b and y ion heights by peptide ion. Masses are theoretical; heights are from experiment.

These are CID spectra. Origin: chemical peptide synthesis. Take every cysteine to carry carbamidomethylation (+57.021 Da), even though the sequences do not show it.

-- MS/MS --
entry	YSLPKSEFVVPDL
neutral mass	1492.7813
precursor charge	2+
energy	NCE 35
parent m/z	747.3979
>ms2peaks
247.129 (1) [y2]
344.182 (56) [y3]
443.250 (11) [y4]
526.277 (1) [b9^2+]
565.808 (1) [y10^2+]
575.811 (3) [b10^2+]
622.350 (4) [y11^2+]
624.337 (2) [b11^2+]
681.851 (5) [b12^2+]
689.387 (2) [y6]
805.409 (1) [b7]
952.477 (2) [b8]
1051.546 (17) [b9]
1130.609 (5) [y10]
1150.614 (100) [b10]

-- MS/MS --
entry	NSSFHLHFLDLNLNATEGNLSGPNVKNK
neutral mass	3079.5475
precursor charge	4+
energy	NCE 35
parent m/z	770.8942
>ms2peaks
244.663 (1) [y4^2+]
252.817 (2) [y7^3+]
261.156 (5) [y2]
289.114 (1) [b3]
343.666 (2) [b6^2+]
357.537 (2) [y10^3+]
378.722 (4) [y7^2+]
389.251 (9) [y3]
400.193 (1) [b10^3+]
412.196 (7) [b7^2+]
422.238 (7) [y8^2+]
436.183 (2) [b4]
437.888 (4) [b11^3+]
453.241 (4) [y13^3+]
475.902 (7) [b12^3+]
476.920 (7) [y14^3+]
478.780 (4) [y9^2+]
485.730 (16) [b8^2+]
488.319 (6) [y4]
513.597 (2) [b13^3+]
514.934 (4) [y15^3+]
535.801 (5) [y10^2+]
542.272 (27) [b9^2+]
551.611 (2) [b14^3+]
552.629 (6) [y16^3+]
564.312 (22) [y11^2+]
573.242 (7) [b5]
590.643 (9) [y17^3+]
599.786 (68) [b10^2+]
602.362 (8) [y5]
608.972 (5) [b16^3+]
628.338 (7) [y18^3+]
628.833 (14) [y12^2+]
651.987 (4) [b17^3+]
656.328 (53) [b11^2+]
666.680 (6) [y19^3+]
670.994 (8) [b18^3+]
679.357 (45) [y13^2+]
686.326 (14) [b6]
699.415 (29) [y6]
704.375 (28) [y20^3+]
709.008 (12) [b19^3+]
713.349 (91) [b12^2+]
714.876 (59) [y14^2+]
746.703 (20) [b20^3+]
753.397 (78) [y21^3+]
756.436 (52) [y7]
775.713 (2) [b21^3+]
799.084 (24) [y22^3+]
823.385 (20) [b7]
826.913 (36) [b14^2+]
828.439 (45) [y16^2+]
836.778 (26) [y23^3+]
843.468 (38) [y8]
862.431 (32) [b15^2+]
865.086 (4) [b24^3+]
882.465 (27) [y24^3+]
885.461 (99) [y17^2+]
898.109 (11) [b25^3+]
912.955 (11) [b16^2+]
931.487 (16) [y25^3+]
940.807 (8) [b26^3+]
942.003 (40) [y18^2+]
956.552 (15) [y9]
960.498 (94) [y26^3+]
970.453 (8) [b8]
977.476 (9) [b17^2+]
978.821 (13) [b27^3+]
989.509 (32) [y27^3+]
999.516 (100) [y19^2+]
1005.987 (11) [b18^2+]
1056.058 (44) [y20^2+]
1063.009 (8) [b19^2+]
1070.595 (13) [y10]
1083.537 (6) [b9]
1127.617 (11) [y11]
1129.592 (16) [y21^2+]
1163.067 (5) [b21^2+]
1191.577 (4) [b22^2+]
1198.564 (7) [b10]
1240.104 (1) [b23^2+]
1254.664 (1) [y23^2+]
1256.659 (4) [y12]
1297.125 (4) [b24^2+]
1311.648 (4) [b11]
1346.659 (2) [b25^2+]
1357.707 (4) [y13]
1396.728 (2) [y25^2+]
1542.787 (1) [y15]

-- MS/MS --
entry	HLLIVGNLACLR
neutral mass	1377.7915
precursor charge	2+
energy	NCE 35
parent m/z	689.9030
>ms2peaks
251.150 (34) [b2]
288.203 (2) [y2]
364.234 (17) [b3]
448.234 (11) [y3]
477.318 (28) [b4]
519.271 (13) [y4]
576.387 (34) [b5]
621.374 (2) [y11^2+]
632.355 (6) [y5]
633.408 (7) [b6]
746.398 (10) [y6]
747.451 (4) [b7]
803.419 (66) [y7]
860.535 (9) [b8]
902.488 (73) [y8]
931.572 (11) [b9]
1015.572 (56) [y9]
1091.603 (3) [b10]
1128.656 (100) [y10]
1204.687 (4) [b11]
1241.740 (10) [y11]

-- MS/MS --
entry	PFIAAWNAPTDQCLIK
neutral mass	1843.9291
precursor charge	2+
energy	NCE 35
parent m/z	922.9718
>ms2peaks
358.213 (6) [b3]
429.250 (6) [b4]
500.287 (12) [b5]
533.312 (4) [y4]
661.370 (9) [y5]
686.366 (19) [b6]
776.397 (3) [y6]
800.409 (14) [b7]
871.446 (34) [b8]
877.445 (2) [y7]
974.498 (100) [y8]
1045.535 (52) [y9]
1069.547 (2) [b10]
1159.578 (49) [y10]
1184.573 (7) [b11]
1312.632 (3) [b12]
1345.657 (40) [y11]
1416.694 (18) [y12]
1472.663 (2) [b13]
1487.731 (13) [y13]
1585.747 (3) [b14]
1600.815 (2) [y14]
1698.831 (7) [b15]

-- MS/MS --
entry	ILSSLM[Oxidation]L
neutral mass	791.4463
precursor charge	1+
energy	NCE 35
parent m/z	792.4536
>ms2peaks
227.175 (2) [b2]
279.137 (38) [y2]
314.207 (6) [b3]
392.221 (37) [y3]
401.239 (31) [b4]
479.253 (24) [y4]
514.324 (83) [b5]
566.285 (87) [y5]
661.359 (100) [b6]
679.370 (13) [y6]

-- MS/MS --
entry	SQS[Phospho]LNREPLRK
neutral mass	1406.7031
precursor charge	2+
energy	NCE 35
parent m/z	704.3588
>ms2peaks
216.098 (2) [b2]
303.214 (5) [y2]
448.187 (6) [b7^2+]
456.772 (12) [y7^2+]
496.180 (8) [b4]
513.351 (96) [y4]
596.814 (23) [y9^2+]
610.223 (100) [b5]
631.306 (51) [b10^2+]
642.393 (22) [y5]
660.843 (9) [y10^2+]
766.324 (8) [b6]
798.494 (11) [y6]
895.367 (38) [b7]
912.537 (4) [y7]
1025.621 (3) [y8]
1105.504 (4) [b9]
1261.605 (2) [b10]

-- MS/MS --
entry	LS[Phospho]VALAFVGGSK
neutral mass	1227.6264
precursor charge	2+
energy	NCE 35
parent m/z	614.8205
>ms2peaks
234.145 (4) [y2]
281.090 (5) [b2]
291.166 (6) [y3]
333.184 (4) [y7^2+]
348.188 (25) [y4]
380.158 (6) [b3]
389.727 (5) [y8^2+]
425.245 (8) [y9^2+]
447.256 (24) [y5]
451.195 (15) [b4]
474.779 (9) [y10^2+]
558.278 (100) [y11^2+]
564.279 (13) [b5]
594.325 (79) [y6]
635.316 (2) [b6]
665.362 (91) [y7]
778.446 (39) [y8]
782.385 (2) [b7]
849.483 (34) [y9]
881.453 (2) [b8]
948.551 (12) [y10]
1082.528 (4) [b11]
1115.550 (5) [y11]

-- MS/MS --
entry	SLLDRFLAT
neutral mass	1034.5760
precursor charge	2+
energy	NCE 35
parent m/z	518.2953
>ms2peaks
191.103 (26) [y2]
201.123 (22) [b2]
314.207 (9) [b3]
418.237 (22) [y7^2+]
423.248 (9) [b7^2+]
451.255 (4) [y4]
458.766 (100) [b8^2+]
585.336 (9) [b5]
607.356 (4) [y5]
722.383 (22) [y6]
732.404 (13) [b6]
835.467 (57) [y7]
845.488 (100) [b7]
916.525 (74) [b8]

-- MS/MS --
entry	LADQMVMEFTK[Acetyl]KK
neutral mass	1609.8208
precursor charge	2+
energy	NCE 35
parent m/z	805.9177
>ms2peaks
275.208 (4) [y2]
300.155 (6) [b3]
428.214 (8) [b4]
445.313 (12) [y3]
526.794 (4) [y8^2+]
546.361 (21) [y4]
559.254 (13) [b5]
592.314 (3) [y9^2+]
656.344 (28) [y10^2+]
658.323 (15) [b6]
693.429 (38) [y5]
713.857 (70) [y11^2+]
732.865 (4) [b12^2+]
749.376 (28) [y12^2+]
789.363 (14) [b7]
822.472 (33) [y6]
918.406 (7) [b8]
953.512 (100) [y7]
1052.581 (67) [y8]
1065.474 (7) [b9]
1166.522 (4) [b10]
1183.621 (27) [y9]
1311.680 (3) [y10]
1336.628 (6) [b11]
1426.707 (3) [y11]
1464.723 (3) [b12]

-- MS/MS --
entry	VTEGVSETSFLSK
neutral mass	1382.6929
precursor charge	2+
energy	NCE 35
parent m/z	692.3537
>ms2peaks
201.123 (1) [b2]
234.145 (5) [y2]
330.166 (1) [b3]
341.692 (2) [y6^2+]
347.229 (5) [y3]
387.187 (9) [b4]
486.256 (17) [b5]
494.297 (10) [y4]
527.774 (1) [y10^2+]
573.288 (3) [b6]
581.329 (13) [y5]
592.296 (23) [y11^2+]
642.820 (18) [y12^2+]
682.377 (11) [y6]
702.330 (2) [b7]
803.378 (6) [b8]
811.420 (19) [y7]
890.410 (3) [b9]
898.452 (100) [y8]
997.520 (8) [y9]
1037.479 (3) [b10]
1054.542 (24) [y10]
1150.563 (4) [b11]
1183.584 (17) [y11]
1237.595 (3) [b12]

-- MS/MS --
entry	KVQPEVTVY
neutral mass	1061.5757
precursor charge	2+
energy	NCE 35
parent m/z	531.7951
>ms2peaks
182.081 (26) [y1]
228.171 (1) [b2]
281.150 (7) [y2]
356.229 (38) [b3]
382.197 (24) [y3]
391.724 (3) [b7^2+]
441.258 (35) [b8^2+]
453.282 (2) [b4]
481.266 (3) [y4]
582.325 (2) [b5]
681.393 (36) [b6]
707.361 (48) [y6]
782.441 (18) [b7]
835.420 (2) [y7]
881.509 (100) [b8]